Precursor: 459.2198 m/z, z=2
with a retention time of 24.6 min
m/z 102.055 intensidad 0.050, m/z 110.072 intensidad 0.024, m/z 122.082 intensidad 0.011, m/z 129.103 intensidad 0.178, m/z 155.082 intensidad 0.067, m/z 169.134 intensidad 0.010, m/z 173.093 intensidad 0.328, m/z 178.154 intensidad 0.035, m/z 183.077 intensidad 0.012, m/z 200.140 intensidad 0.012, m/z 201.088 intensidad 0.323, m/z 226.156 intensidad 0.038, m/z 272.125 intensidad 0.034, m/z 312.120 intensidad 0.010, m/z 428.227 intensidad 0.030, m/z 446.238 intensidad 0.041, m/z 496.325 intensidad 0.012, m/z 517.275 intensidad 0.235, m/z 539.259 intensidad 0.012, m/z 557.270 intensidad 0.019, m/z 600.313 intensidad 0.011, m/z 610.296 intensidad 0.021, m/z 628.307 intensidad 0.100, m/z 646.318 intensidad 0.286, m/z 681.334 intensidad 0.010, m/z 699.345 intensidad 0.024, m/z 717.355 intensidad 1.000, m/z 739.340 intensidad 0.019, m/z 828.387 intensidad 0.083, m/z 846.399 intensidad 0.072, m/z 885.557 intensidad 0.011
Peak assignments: {"446.238": "y(4)", "517.275": "y(5)", "646.318": "y(6)", "717.355": "y(7)", "846.399": "y(8)", "201.088": "b(2)", "272.125": "b(3)", "628.307": "b(6)", "699.345": "b(7)", "828.387": "b(8)", "428.227": "y(4)-H2O", "183.077": "b(2)-H2O", "610.296": "b(6)-H2O", "681.334": "b(7)-H2O", "173.093": "a(2)", "600.313": "a(6)", "102.055": "imm. E"}
Top candidate: AEAEARAEA [strong, 85%]
Modified residues: none
Explained intensity: 85%
Bond coverage: 8 of 8

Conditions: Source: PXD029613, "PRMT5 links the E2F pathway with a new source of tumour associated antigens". The sample originates from Homo sapiens. The sample: strain: HCT116; material: colon cancer cells. Undigested sample; no protease applied. Run on Orbitrap Fusion Lumos.